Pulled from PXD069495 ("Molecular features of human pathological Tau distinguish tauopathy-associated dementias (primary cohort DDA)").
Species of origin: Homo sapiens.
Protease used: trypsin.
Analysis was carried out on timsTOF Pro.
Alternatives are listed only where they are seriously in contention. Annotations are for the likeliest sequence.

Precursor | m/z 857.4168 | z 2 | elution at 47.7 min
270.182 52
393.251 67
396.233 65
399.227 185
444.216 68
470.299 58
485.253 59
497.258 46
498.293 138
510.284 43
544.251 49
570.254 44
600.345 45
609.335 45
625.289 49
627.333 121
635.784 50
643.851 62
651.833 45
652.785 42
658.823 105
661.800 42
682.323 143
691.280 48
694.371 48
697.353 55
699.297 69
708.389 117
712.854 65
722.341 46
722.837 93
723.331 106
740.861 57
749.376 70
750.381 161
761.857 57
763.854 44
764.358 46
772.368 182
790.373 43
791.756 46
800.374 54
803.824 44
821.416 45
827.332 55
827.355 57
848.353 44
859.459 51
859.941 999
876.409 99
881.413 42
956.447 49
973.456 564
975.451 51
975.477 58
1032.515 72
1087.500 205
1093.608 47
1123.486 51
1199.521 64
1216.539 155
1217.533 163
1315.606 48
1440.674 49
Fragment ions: 270.18 -> b3, 393.25 -> y3, 399.23 -> b4, 470.30 -> a5, 498.29 -> b5, 544.25 -> y9^2, 609.34 -> b6-H2O, 627.33 -> b6, 652.79 -> b12-NH3^2, 682.32 -> y5, 722.84 -> y12^2, 763.85 -> y13-NH3^2, 764.36 -> y13-NH3^2 iso1, 772.37 -> y13^2, 821.42 -> b8-NH3, 876.41 -> y7, 956.45 -> y8-NH3, 973.46 -> y8, 1032.52 -> b10, 1087.50 -> y9, 1199.52 -> y10-NH3, 1216.54 -> y10, 1217.53 -> y10 iso1, 1315.61 -> y11
ID: GIVEVENPGHC(pam)DFVK (0.99)
Mods: propionamide on C11
Monoisotopic mass: 1712.8192 Da
Error: -0.1 ppm
Explained intensity: 45%
Bond coverage: 9 of 14
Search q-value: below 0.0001
Source protein: Septin-4 (SEPTIN4, O43236)
Taxon: Homo sapiens
Specificity: one end was not made by the enzyme
Order taken from the database: G1-I2, G9-H10, C11-D12, F13-K15